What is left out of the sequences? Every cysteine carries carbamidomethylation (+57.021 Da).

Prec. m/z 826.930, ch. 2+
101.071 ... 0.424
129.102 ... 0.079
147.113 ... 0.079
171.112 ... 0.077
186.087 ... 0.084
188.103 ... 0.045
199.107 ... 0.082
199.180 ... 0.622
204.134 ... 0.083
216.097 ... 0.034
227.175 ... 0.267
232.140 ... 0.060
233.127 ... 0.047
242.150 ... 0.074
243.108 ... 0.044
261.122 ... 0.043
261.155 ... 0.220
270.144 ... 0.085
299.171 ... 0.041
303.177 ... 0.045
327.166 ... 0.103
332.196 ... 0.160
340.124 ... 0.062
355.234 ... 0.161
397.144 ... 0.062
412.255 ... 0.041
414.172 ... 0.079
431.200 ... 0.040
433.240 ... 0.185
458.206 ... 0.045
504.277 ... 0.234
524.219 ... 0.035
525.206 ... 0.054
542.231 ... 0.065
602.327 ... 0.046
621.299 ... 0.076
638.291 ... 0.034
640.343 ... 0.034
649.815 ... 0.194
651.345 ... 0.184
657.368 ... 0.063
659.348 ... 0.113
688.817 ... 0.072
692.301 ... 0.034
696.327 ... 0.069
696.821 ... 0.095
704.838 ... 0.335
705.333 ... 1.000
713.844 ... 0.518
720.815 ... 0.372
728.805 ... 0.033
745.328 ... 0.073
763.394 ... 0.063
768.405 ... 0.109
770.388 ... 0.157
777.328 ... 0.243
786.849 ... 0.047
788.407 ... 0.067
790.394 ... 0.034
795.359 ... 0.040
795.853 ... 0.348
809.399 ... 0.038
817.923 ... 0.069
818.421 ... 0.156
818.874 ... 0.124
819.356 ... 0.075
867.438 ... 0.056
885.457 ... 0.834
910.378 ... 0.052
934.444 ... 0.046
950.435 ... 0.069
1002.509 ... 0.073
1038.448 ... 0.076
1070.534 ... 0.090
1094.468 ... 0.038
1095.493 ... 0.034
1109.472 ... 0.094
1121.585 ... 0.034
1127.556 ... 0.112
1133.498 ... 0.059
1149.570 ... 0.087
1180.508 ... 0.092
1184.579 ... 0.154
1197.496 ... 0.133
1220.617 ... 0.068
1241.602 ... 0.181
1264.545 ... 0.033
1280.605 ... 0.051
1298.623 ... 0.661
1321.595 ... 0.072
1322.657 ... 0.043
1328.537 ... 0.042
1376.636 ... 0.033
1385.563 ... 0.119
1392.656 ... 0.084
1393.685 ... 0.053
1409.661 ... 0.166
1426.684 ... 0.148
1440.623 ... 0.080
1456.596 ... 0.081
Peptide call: LIQGGGGGQPHFATAGGK
Certainty: very strong
Explained intensity: 65% | Bond coverage: 17 of 17 | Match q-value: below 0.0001 | Observed mass: 1651.845 Da | Order taken from the database: none
Ions assigned: [(147.11, "y1"), (204.13, "y2"), (261.16, "y3"), (332.20, "y4"), (433.24, "y5"), (504.28, "y6"), (651.35, "y7"), (788.41, "y8"), (885.46, "y9"), (1070.53, "y11"), (1127.56, "y12"), (1184.58, "y13"), (1241.60, "y14"), (621.30, "y14²⁺"), (1298.62, "y15"), (649.82, "y15²⁺"), (1426.68, "y16"), (713.84, "y16²⁺"), (770.39, "y17²⁺"), (227.18, "b2"), (355.23, "b3"), (412.26, "b4"), (640.34, "b8"), (768.41, "b9"), (1002.51, "b11"), (1149.57, "b12"), (1220.62, "b13"), (129.10, "y1-H2O"), (1280.61, "y15-H2O"), (1409.66, "y16-NH3"), (704.84, "y16-H2O²⁺"), (705.33, "y16-NH3²⁺"), (199.18, "a2"), (1121.59, "a12"), (817.92, "parent-H2O²⁺"), (818.42, "parent-NH3²⁺"), (186.09, "int(QG)"), (242.15, "int(IQ)"), (243.11, "int(QGG)"), (299.17, "int(IQG)"), (101.07, "Imm-Q")]

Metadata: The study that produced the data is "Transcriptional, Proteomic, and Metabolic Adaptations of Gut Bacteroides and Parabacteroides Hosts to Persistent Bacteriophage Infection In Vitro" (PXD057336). The protease here was trypsin. Instrument used: Orbitrap Exploris 480. Fragmentation used: HCD.